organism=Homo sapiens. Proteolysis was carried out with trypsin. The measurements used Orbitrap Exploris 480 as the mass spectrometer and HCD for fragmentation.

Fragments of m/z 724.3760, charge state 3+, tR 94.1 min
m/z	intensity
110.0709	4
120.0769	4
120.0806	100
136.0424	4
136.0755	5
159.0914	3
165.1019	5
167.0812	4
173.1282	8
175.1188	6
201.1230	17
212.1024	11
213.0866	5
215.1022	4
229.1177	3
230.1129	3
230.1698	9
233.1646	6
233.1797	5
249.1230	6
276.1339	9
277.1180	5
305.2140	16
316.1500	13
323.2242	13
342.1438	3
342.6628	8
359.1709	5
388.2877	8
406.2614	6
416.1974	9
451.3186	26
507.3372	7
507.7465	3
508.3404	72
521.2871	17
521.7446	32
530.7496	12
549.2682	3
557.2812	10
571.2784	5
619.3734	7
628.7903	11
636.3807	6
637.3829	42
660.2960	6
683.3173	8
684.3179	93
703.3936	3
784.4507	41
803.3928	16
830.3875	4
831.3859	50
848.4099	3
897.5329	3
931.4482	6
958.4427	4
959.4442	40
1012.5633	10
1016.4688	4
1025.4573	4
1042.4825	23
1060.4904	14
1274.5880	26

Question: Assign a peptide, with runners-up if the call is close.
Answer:
1. [+304.2071]-TDM[+31.9898]FQTVDLFEGK[+304.2071], probability 0.90

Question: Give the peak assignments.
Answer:
  120.0806 immonium F
  173.1282 TV-CO internal
  201.1230 TV internal
  212.1024 QT-H2O internal
  215.1022 VD internal
  229.1177 DL internal
  230.1129 QT internal
  249.1230 FE-CO internal
  276.1339 FQ internal
  277.1180 FE internal
  305.2140 whole tag
  316.1500 TVD internal
  406.2614 b1
  451.3186 y1
  508.3404 y2
  521.2871 b2
  619.3734 y3-H2O
  637.3829 y3
  684.3179 b3
  784.4507 y4
  803.3928 a4
  831.3859 b4
  897.5329 y5
  931.4482 a5
  959.4442 b5
  1012.5633 y6
  1042.4825 b6-H2O
  1060.4904 b6
  1274.5880 b8

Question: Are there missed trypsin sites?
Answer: Zero.